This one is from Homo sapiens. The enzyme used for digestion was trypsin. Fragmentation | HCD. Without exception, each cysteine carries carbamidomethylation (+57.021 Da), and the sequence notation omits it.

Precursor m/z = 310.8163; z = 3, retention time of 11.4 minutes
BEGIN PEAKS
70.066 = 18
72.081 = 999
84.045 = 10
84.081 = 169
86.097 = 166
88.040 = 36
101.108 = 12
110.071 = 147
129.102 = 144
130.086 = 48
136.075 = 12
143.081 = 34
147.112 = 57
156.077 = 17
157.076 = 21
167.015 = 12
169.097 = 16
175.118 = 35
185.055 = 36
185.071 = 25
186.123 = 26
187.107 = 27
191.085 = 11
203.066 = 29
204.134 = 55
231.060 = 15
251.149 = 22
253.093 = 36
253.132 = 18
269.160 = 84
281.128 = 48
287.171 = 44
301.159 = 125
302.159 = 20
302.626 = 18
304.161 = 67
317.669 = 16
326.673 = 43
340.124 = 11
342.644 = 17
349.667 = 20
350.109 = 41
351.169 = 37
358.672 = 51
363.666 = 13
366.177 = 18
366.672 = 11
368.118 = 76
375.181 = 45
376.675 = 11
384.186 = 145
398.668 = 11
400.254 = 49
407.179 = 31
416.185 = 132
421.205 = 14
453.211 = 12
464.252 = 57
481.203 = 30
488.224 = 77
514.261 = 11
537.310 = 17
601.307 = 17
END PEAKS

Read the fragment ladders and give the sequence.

A precursor at m/z 310.8163 with charge 3+ means a neutral mass of 929.427 Da.

For the y series, read from the C-terminus and start from water plus a proton (19.018):
y1 147.112: +128.094 = K
y2 204.134: +57.022 = G
y3 351.169: +147.035 = M(+15.99)
y4 464.252: +113.083 = L/I
y5 601.307: +137.055 = H
Beyond the last y ion, up to the whole peptide (MH+): 329.13 = unidentified residues

From these steps alone: <gap 329.13>HLM[Oxidation]GK. Any L could be I.

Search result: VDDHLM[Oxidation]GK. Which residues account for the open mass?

329.13: VDD, 329.122 by calculation
Its calculated mass is 929.428 Da, and the precursor gives 929.427.

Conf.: near certain
Fragment annotation: 147.112 [y1+ +K], 204.134 [y2+ +G], 351.169 [y3+ +M[Oxidation]], 464.252 [y4+ +L], 601.307 [y5+ +H], 301.159 [y5++], 358.672 [y6++ +D], 416.185 [y7++ +D], 129.102 [y1-H2O+], 130.086 [y1-NH3+], 186.123 [y2-H2O+], 287.171 [y3-CH4SO+], 400.254 [y4-CH4SO+], 537.310 [y5-CH4SO+], 269.160 [y5-CH4SO++], 326.673 [y6-CH4SO++], 349.667 [y6-H2O++], 384.186 [y7-CH4SO++], 407.179 [y7-H2O++], 187.107 [a2+], 203.066 [internal DD-CO], 231.060 [internal DD], 251.149 [internal HL], 253.093 [internal DH], 366.177 [internal DHL], 368.118 [internal DDH], 481.203 [internal DDHL], 72.081 [immonium V], 84.081 [immonium K-NH3], 86.097 [immonium L/I], 88.040 [immonium D], 101.108 [immonium K], 110.071 [immonium H]